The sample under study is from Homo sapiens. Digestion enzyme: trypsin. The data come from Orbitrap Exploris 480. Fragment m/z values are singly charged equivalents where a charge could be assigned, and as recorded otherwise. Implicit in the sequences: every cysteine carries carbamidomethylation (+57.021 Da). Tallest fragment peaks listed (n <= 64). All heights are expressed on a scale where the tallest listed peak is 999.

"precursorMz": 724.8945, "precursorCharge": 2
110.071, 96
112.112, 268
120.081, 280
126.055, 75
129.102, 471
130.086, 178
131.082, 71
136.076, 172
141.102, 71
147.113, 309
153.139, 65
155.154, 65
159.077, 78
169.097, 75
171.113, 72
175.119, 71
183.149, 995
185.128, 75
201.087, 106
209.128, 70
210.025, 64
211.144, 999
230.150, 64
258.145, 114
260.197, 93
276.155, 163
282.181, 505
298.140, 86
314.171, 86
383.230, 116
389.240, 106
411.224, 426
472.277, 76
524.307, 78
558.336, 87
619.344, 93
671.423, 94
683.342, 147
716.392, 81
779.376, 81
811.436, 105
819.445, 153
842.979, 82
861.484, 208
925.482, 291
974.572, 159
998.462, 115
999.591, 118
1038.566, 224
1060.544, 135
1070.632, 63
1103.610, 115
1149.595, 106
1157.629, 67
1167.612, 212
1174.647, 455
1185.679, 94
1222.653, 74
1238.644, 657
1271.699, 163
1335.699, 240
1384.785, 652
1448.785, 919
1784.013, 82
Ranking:
* [Delta:H(2)C(2)]-LAAELNKFM[Oxidation]LEK, likely
Measured neutral mass: 1447.774 Da
Ion assignments: 112.112 a1; 120.081 imm F; 129.102 y1-H2O; 130.086 y1-NH3; 147.113 y1; 183.149 a2; 201.087 internal AE; 211.144 b2; 258.145 y2-H2O; 276.155 y2; 282.181 b3; 314.171 internal AEL; 383.230 a4; 389.240 y3; 411.224 b4; 472.277 y4-CH4SO; 524.307 b5; 619.344 y5-CH4SO; 683.342 y5; 811.436 y6; 861.484 y7-CH4SO; 925.482 y7; 974.572 y8-CH4SO; 1038.566 y8; 1060.544 b9; 1103.610 y9-CH4SO; 1149.595 y9-H2O; 1167.612 y9; 1174.647 y10-CH4SO; 1238.644 y10; 1448.785 precursor